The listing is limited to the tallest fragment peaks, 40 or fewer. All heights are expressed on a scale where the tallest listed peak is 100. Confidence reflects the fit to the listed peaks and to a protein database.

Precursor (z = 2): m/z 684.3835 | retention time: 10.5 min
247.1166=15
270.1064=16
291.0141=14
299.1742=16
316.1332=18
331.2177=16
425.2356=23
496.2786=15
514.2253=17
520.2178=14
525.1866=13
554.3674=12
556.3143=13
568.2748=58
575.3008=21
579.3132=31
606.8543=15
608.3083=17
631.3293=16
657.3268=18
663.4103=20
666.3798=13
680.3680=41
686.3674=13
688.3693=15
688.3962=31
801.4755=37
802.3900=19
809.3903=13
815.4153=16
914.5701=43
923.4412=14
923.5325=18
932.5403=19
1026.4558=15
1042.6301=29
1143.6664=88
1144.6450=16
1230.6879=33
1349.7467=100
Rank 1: HSTQLLLASELR - 0.99
Modifications: none; Formula: C59H102N18O19; Precursor mass error: -3.2 ppm; Backbone bonds with an ion: 7 of 11; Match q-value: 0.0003; Protein: Cullin-9 (Cul9, Q80TT8); Residues: 1093-1104; Organism: Mus musculus; Precursor neutral mass: 1366.752 Da
Ions assigned: 1143.6664 y10, 914.5701 y8, 680.3680 b6, 801.4755 y7, 1230.6879 y11, 688.3962 y6, 1042.6301 y9, 575.3008 y5, 606.8543 y11-H2O^2+

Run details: Species: Mus musculus. The study asks which proteins interact with or lie close to the radial spoke 3 protein CFAP91 in mouse testis and sperm. Testis lysates from wild-type mice and from Cfap91 knockout mice rescued with a CFAP91-BioID2-3xFLAG transgene were immunoprecipitated with anti-FLAG. Sperm from the same genotypes were biotin-labelled and streptavidin pull-downs were analysed by LC-MS/MS. Sample conditions: method: nanoLC-MS/MS, timsTOF Pro. The proteins were cleaved with trypsin.